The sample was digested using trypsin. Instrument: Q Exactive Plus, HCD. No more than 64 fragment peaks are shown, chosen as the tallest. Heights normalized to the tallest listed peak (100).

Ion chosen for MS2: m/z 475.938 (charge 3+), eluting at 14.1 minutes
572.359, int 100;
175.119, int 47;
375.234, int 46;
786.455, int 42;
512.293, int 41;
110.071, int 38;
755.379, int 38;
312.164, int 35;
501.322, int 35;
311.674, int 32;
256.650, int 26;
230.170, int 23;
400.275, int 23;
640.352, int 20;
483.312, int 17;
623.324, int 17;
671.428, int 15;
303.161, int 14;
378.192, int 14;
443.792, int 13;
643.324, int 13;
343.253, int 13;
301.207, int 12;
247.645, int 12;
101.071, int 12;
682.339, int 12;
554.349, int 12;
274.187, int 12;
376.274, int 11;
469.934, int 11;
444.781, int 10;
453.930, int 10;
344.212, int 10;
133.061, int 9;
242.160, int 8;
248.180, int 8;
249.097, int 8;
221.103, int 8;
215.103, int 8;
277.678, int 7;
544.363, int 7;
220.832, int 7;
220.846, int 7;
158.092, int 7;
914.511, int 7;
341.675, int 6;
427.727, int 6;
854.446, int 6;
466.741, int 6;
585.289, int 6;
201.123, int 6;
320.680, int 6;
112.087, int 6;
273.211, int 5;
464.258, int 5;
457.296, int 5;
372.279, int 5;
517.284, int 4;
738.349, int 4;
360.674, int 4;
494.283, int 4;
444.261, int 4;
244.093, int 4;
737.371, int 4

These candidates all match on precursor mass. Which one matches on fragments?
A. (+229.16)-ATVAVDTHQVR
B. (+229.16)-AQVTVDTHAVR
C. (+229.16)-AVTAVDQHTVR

Choice C ((+229.16)-AVTAVDQHTVR).

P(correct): 99%
Peak identities:
572.359: b4
175.119: y1
375.234: y3
786.455: b6
512.293: y4
110.071: immonium H
755.379: y6
312.164: y5-NH3²⁺
501.322: b3
311.674: y5-H2O²⁺
256.650: y4²⁺
230.170: cleaved tag
400.275: b2
640.352: y5
483.312: b3-H2O
623.324: y5-NH3
671.428: b5
378.192: y6²⁺
301.207: b1
247.645: y4-H2O²⁺
101.071: immonium Q
554.349: b4-H2O
274.187: y2
469.934: precursor-H2O³⁺
215.103: internal VD
544.363: a4
158.092: y1-NH3
914.511: b7
427.727: y7²⁺
854.446: y7
201.123: internal VT
320.680: y5²⁺
112.087: immonium R-NH3
273.211: a1
372.279: a2
517.284: b8-H2O²⁺
738.349: y6-NH3
494.283: y4-H2O
244.093: internal DQ
737.371: y6-H2O